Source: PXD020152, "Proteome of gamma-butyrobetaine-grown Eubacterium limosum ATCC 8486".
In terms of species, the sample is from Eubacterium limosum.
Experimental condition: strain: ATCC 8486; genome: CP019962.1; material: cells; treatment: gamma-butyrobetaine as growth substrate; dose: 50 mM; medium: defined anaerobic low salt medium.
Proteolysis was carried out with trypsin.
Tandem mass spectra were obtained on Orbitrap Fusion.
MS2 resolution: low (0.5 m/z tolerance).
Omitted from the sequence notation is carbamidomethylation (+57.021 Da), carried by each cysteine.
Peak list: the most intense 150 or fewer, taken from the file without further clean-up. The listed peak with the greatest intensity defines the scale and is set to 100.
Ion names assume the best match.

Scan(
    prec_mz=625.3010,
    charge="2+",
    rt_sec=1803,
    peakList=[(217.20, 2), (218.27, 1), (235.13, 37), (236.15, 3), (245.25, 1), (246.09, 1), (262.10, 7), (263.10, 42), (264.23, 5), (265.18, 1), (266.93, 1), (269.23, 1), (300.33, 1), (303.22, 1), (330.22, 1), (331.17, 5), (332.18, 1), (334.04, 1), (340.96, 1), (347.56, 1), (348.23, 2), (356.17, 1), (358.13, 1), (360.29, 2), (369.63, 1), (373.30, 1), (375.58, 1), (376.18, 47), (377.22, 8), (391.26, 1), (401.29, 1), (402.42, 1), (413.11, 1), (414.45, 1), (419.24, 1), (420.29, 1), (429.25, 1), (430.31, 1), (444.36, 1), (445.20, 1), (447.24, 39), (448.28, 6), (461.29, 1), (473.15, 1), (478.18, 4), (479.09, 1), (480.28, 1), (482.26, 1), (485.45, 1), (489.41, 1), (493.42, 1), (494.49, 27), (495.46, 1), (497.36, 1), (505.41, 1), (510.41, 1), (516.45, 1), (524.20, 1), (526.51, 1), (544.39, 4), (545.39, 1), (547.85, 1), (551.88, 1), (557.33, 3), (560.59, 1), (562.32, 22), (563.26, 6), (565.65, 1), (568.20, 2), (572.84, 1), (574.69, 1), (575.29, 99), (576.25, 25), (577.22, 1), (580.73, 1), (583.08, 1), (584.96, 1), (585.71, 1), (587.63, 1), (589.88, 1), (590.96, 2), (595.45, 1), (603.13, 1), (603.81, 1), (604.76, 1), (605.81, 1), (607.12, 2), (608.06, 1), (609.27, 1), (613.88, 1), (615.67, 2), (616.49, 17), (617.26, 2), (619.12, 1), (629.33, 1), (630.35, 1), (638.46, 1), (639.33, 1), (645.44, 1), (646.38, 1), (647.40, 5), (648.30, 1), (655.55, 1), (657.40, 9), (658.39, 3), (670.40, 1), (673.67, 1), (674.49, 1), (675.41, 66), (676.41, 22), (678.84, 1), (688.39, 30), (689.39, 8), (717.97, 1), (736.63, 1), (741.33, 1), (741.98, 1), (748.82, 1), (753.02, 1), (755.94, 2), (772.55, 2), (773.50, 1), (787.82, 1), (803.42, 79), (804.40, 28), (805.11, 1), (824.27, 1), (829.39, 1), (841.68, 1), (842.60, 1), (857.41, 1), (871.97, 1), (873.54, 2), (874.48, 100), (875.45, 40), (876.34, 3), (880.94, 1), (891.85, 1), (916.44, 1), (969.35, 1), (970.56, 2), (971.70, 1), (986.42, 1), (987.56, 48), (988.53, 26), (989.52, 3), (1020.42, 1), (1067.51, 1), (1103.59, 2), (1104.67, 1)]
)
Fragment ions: 262.10 -> y2 +DK | 478.18 -> y4 +SE | 575.29 -> y5 +P | 688.39 -> y6 +I | 803.42 -> y7 +D | 874.48 -> y8 +A | 987.56 -> y9 +L | 494.49 -> y9++ | 263.10 -> b2 +DF | 376.18 -> b3 +L | 447.24 -> b4 +A | 562.32 -> b5 +D | 675.41 -> b6 +I | 772.55 -> b7 +P | 988.53 -> b9 +SE | 1103.59 -> b10 +D | 557.33 -> y5-H2O | 544.39 -> b5-H2O | 657.40 -> b6-H2O | 235.13 -> a2 | 348.23 -> a3 | 647.40 -> a6 | 616.49 -> p-H2O++ | 377.22 -> b3 13C | 448.28 -> b4 13C | 479.09 -> y4 13C | 545.39 -> b5-H2O 13C | 563.26 -> b5 13C | 576.25 -> y5 13C | 676.41 -> b6 13C | 689.39 -> y6 13C | 773.50 -> b7 13C | 804.40 -> y7 13C | 875.45 -> y8 13C | 989.52 -> b9 13C | 1104.67 -> b10 13C
Candidates:
  DFLADIPSEDK: very strong
Modifications: none
Calculated monoisotopic mass: 1248.5874 Da
Precursor error: +0.0 ppm
Bonds covered: 8 of 10
Source protein: Lysophospholipase (B2M23_00475, A0AAC9QQZ1)
Position in protein: 224-234
Protein's organism: Eubacterium limosum
Precursor neutral mass: 1248.587 Da
Residues whose order the peaks leave open: D1-F2, S8-E9